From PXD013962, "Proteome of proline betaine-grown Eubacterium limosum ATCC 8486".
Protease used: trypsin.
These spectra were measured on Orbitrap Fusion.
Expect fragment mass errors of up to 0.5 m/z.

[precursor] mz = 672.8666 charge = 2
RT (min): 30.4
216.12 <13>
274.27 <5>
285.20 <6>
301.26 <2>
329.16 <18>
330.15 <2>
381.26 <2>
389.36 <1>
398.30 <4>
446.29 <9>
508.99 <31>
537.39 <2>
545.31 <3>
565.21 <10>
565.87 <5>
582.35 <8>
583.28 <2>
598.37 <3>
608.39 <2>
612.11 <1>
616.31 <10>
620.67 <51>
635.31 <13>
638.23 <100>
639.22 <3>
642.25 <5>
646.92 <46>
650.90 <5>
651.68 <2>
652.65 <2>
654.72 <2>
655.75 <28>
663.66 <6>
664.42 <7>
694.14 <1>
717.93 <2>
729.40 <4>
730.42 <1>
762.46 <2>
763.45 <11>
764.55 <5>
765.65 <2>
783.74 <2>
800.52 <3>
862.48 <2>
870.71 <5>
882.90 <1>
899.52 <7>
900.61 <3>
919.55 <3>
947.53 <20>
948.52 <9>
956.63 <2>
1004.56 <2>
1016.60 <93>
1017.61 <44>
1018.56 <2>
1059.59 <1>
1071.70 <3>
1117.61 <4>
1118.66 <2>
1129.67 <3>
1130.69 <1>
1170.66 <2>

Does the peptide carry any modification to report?
The answer is no.

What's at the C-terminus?
R, that is, arginine.

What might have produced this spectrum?
1. TNIPGVFAVGDVR (very high)

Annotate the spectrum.
| m/z | ion |
|---|---|
| 1016.60 | y10 |
| 1017.61 | y10 M+1 |
| 508.99 | y10^2+ |
| 329.16 | b3 |
| 216.12 | b2 |
| 763.45 | y7 |
| 565.21 | y11^2+ or b6-NH3 |
| 616.31 | y6 |
| 446.29 | y4 |
| 582.35 | b6 |
| 899.52 | b9 |
| 764.55 | y7 M+1 |
| 274.27 | y2 |
| 398.30 | a4 |
| 729.40 | b7 |
| 1071.70 | b11 |
| 919.55 | y9 |
| 900.61 | b9 M+1 |
| 598.37 | y6-H2O |
| 545.31 | y5 |
| 1129.67 | y11 |
| 800.52 | b8 |
| 301.26 | a3 |
| 583.28 | b6 M+1 |
| 1170.66 | b12 |
| 730.42 | b7 M+1 |
| 1130.69 | y11 M+1 |

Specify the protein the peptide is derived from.
Thioredoxin reductase (B2M23_00635, A0AAC9QR05), residues 267 to 279 (shared; other genes: 2).